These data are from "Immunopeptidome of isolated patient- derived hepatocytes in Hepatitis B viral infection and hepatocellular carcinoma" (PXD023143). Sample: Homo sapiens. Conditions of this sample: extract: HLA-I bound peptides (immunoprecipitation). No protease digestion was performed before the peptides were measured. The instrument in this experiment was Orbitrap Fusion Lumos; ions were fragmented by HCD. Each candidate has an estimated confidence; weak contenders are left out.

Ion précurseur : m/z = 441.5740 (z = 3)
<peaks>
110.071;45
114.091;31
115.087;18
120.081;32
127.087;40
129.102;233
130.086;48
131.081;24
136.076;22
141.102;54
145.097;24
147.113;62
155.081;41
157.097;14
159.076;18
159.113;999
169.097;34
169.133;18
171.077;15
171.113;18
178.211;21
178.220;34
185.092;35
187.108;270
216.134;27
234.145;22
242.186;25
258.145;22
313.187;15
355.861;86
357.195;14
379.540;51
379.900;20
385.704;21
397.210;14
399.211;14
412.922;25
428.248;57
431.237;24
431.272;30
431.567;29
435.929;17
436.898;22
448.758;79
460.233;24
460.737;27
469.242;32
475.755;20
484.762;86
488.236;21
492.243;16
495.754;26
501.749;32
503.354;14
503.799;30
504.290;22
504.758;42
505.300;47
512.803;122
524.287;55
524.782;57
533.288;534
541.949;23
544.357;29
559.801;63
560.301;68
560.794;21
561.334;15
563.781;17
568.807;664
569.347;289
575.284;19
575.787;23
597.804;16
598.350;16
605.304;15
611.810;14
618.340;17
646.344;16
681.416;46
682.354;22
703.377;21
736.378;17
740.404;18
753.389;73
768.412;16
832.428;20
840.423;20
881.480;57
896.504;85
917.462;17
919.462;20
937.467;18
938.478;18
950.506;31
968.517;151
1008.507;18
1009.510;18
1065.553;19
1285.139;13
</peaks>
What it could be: {"SVAPSKAREYSK": 0.99}
Chemical formula: C57H95N17O19 | Precursor mass error: +0.9 ppm | Intensity explained: 63% | Backbone bonds with an ion: 10 of 11 | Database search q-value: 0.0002 | Protein's organism: Homo sapiens | Residues the ladder does not order: R8-E9
Assigned peaks: a2 at 159.113, y10^2 at 568.807, y9^2 at 533.288, b2 at 187.108, y1-H2O at 129.102, y8 at 968.517, y8^2 at 484.762, y9^3 at 355.861, y6 at 753.389, y10-H2O^2 iso1 at 560.301, y10-H2O^2 at 559.801, y1 at 147.113, y7 at 881.480, y9-H2O^2 at 524.287, y10^3 at 379.540, y1-NH3 at 130.086, int(PS) at 185.092, b2-H2O at 169.097, y8-H2O at 950.506, y2-H2O at 216.134, y2 at 234.145, Imm-Y at 136.076, y5 at 682.354, b3 at 258.145, y8-H2O^2 at 475.755, int(VA) at 171.113, y11^2 at 618.340, int(PSK) at 313.187, y3 at 397.210, int(PS-CO) at 157.097